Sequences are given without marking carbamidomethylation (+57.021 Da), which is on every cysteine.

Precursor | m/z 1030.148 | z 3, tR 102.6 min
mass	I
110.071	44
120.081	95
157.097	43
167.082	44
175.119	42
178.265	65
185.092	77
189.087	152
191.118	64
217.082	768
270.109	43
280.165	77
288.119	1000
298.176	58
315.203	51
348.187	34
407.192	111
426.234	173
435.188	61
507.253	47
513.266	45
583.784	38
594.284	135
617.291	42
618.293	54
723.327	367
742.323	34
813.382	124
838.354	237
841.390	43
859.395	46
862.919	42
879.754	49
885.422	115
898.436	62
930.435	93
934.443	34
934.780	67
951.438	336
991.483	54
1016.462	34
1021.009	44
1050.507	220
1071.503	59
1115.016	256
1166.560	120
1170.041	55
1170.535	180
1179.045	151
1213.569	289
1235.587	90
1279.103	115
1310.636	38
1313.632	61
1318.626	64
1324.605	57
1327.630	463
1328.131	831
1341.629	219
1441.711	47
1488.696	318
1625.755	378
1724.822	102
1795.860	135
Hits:
1. SEAFPSLQSCSVAVHFQYVIDESSGTSR, very strong
Modified residues: only the fixed ones | Calculated mass: 3087.4244 Da | Cleavages seen: 22 of 27 | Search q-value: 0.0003 | Species: Saccharomyces cerevisiae
Peak annotations: Imm-H 110.071 | Imm-F 120.081 | int(PS-28) 157.097 | int(PS-18) 167.082 | y1 175.119 | int(PS) 185.092 | a2 189.087 | b2 217.082 | b3-18 270.109 | int(PSL-18) 280.165 | b3 288.119 | int(PSL) 298.176 | a4 407.192 | int(PSLQ) 426.234 | b4 435.188 | y5 507.253 | int(PSLQS) 513.266 | y6 594.284 | y7 723.327 | y14(2+) 813.382 | y8 838.354 | y15(2+) 862.919 | y16(2+) 898.436 | y25(3+) 934.443 | y25(3+)+i 934.780 | y9 951.438 | y18(2+) 991.483 | y10 1050.507 | y19(2+) 1071.503 | y20(2+) 1115.016 | y21-18(2+) 1170.041 | y21-17(2+) 1170.535 | y21(2+) 1179.045 | y11 1213.569 | y22(2+) 1235.587 | y23(2+) 1279.103 | y24-18(2+) 1318.626 | y12-17 1324.605 | y24(2+) 1327.630 | y24(2+)+i 1328.131 | y12 1341.629 | y13 1488.696 | y14 1625.755 | y15 1724.822 | y16 1795.860

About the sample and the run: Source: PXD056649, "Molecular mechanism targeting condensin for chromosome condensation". The sample was obtained from Saccharomyces cerevisiae. Sample conditions: material: recombinant full-length Sgo1 with condensin holo-complex; treatment: BS3 crosslinking; extract: gel band, GluC then trypsin digest. Cleavage enzyme: trypsin. Note that the instrument was Orbitrap Fusion Lumos.